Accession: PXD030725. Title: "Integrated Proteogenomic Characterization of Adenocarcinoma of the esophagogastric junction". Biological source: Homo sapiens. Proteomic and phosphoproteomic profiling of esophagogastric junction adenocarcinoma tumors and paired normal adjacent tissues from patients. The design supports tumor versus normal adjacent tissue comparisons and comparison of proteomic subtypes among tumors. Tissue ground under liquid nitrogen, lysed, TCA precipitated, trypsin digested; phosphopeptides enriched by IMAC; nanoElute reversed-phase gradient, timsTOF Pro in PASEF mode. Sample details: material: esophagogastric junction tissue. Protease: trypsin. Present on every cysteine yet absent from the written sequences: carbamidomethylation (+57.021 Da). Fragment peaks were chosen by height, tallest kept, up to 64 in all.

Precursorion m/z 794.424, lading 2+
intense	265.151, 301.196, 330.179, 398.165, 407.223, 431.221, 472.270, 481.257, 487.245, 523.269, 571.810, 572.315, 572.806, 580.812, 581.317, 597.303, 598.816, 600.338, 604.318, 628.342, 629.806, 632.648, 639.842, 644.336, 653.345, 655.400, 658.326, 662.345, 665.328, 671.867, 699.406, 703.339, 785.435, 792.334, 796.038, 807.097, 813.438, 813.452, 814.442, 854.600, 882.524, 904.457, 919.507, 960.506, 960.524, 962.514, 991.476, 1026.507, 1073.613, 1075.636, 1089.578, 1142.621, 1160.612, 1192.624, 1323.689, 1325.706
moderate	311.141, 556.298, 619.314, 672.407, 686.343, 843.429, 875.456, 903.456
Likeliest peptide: KAGTELVNFLSYFV [0.99]
Chemical formula: C76H114N16O21 | Calculated mass: 1586.8344 Da | Explained intensity: 33% | Backbone bonds with an ion: 8 of 13 | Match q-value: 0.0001 | Protein match: Apolipoprotein A-II (APOA2, P02652) | Species: Homo sapiens | Termini: one end was not made by the enzyme
Peaks accounted for:
- 265.151: y_2+
- 628.342: y_5+
- 487.245: b_5+
- 600.338: b_6+
- 699.406: b_7+
- 813.452: b_8+
- 407.223: b_8++
- 960.506: b_9+
- 1073.613: b_10+
- 1160.612: b_11+
- 580.812: b_11++
- 1323.689: b_12+
- 662.345: b_12++
- 1142.621: b_11-H2O+
- 571.810: b_11-H2O++
- 572.315: b_11-NH3++
- 653.345: b_12-H2O++
- 398.165: internal SYF